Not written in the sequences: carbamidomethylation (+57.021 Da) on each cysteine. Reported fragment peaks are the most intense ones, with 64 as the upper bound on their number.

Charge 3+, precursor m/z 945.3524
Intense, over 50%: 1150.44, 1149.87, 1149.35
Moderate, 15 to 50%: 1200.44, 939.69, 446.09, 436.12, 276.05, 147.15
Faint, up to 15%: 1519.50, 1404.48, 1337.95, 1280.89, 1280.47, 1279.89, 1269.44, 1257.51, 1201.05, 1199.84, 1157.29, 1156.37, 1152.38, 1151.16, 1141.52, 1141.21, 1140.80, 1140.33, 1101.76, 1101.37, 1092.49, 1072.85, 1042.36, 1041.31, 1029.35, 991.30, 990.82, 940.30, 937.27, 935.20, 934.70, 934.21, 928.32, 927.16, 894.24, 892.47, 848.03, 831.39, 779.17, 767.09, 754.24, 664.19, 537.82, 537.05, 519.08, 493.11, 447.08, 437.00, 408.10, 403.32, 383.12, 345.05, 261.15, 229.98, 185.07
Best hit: CDCTPGYIGEHCDIDFDDCQDNK (confidence 99%)
Molecular formula: C113H164N32O46S4
Calculated mass: 2833.0360 Da
Error: -0.2 ppm
Explained intensity: 49%
Bonds covered: 14 of 22
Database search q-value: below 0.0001
From protein: Slit homolog 2 protein (Slit2, Q9R1B9)
Location: 1054-1076
Protein's organism: Mus musculus
Ions assigned: y1 = 147.15, y2 = 261.15, b2 = 276.05, a3 = 408.10, b3 = 436.12, b3 iso1 = 437.00, b4-H2O = 519.08, b4 = 537.05, y5 = 664.19, y6 = 779.17, y7 = 894.24, y15++ = 934.21, prec-H2O+++ = 939.69, y16++ = 991.30, y8 = 1041.31, y8 iso1 = 1042.36, y17++ = 1072.85, y19-H2O++ or y19-NH3++ = 1140.80, y19++ = 1149.87, y9 = 1156.37, y9 iso1 = 1157.29, y20++ = 1200.44, y10 = 1269.44, y21++ = 1280.47

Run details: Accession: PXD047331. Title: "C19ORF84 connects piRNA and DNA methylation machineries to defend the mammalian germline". Sample source (organism): Mus musculus. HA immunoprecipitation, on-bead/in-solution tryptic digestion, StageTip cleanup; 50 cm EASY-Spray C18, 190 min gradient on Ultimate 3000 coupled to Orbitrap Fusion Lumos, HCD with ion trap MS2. The proteins were cleaved with trypsin. Run on Orbitrap Fusion Lumos, fragmented with HCD. The fragment scans are low resolution (about ±0.5 m/z).